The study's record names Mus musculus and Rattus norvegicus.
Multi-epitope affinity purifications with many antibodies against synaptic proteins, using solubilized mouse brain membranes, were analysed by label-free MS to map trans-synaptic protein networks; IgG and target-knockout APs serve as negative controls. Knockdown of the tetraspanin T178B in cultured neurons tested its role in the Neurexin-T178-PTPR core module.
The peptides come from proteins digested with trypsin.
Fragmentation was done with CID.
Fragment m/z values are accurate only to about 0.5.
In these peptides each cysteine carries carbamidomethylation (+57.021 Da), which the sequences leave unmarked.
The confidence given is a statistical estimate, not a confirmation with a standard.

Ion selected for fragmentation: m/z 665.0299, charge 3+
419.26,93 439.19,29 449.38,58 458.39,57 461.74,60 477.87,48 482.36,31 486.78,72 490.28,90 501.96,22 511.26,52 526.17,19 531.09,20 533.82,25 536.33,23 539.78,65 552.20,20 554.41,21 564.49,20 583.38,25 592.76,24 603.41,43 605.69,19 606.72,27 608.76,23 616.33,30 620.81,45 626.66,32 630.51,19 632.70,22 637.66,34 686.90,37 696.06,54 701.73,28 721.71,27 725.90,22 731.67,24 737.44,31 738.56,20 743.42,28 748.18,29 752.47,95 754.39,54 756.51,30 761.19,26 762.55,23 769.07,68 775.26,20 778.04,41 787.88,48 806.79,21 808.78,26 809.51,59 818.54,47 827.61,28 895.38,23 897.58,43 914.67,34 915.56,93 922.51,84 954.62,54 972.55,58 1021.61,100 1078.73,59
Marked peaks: y3 +PFR at 419.26, y4 +A at 490.28, y5 +I at 603.41, y8 +GTG at 818.54, y9 +P at 915.56, y9 2+ at 458.39, y10 +G at 972.55, y10 2+ at 486.78, y12 2+ +LV at 592.76, y15 2+ +PCI at 778.04, b4 at 439.19, b7 +PCI at 809.51, b8 +L at 922.51, b9 +V at 1021.61, b9 2+ at 511.26, b10 2+ +G at 539.78, b14 2+ at 696.06, b15 2+ +I at 752.47, b16 2+ +A at 787.88, b5 or y11 2+ at 536.33, y7-H2O or b15-H2O 2+ at 743.42, y16 2+ or b17-H2O 2+ at 827.61
Ranked matches:
#1 NPQVPCILVGPGTGIAPFR [high]
Modifications: only the fixed ones; Mass error: +3.2 ppm; Explained intensity: 49%; Cleavages seen: 9 of 18; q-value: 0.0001; Observed mass: 1992.068 Da; Order not fixed by the main ion series: N1-V4, P5-I7, G12-G14, P17-R19